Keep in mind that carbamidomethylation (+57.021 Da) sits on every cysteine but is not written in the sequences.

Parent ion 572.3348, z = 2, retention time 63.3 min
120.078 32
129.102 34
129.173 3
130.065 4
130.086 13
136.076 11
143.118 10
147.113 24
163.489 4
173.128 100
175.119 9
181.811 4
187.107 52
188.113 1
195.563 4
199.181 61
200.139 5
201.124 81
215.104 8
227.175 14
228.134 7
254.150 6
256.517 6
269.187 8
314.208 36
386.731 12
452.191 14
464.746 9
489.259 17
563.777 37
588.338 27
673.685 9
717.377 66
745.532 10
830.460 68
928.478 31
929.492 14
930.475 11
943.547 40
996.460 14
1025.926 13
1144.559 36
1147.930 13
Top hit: SLLLEVDNLK, probability 99%
Modifications: none
Elemental formula: C51H90N12O17
Calculated monoisotopic mass: 1142.6547 Da
Error: +0.3 ppm
Explained intensity: 65%
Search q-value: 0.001
Source protein: Uncharacterized protein (PF3D7_0710200, Q8IBY8)
Residues: 2705-2714
Observed mass: 1142.655 Da
Order not fixed by the main ion series: S1-L2, V6-L9
Fragment ions:
129.102 y1-H2O
130.086 y1-NH3
147.113 y1
173.128 a2
187.107 int VD-CO
199.181 int LL-CO
200.139 int NL-CO
201.124 b2
215.104 int VD
227.175 int LL
228.134 int NL
314.208 b3
588.338 y5
717.377 y6
830.460 y7
943.547 y8

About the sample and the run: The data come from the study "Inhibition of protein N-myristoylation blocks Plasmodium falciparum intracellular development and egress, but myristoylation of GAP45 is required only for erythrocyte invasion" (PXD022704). Sample source (organism): Plasmodium falciparum 3D7. Sample details: strain: 3D7; material: schizont-stage parasites (saponin-lysed infected erythrocytes); treatment: vehicle (DMSO); time: 11 hours labelling, 34 to 45 hours post-invasion; medium: RPMI 1640 with Albumax II; extract: YnMyr-labelled proteins, neutravidin enriched. Proteins were subjected to digestion with trypsin. The instrument was Q Exactive.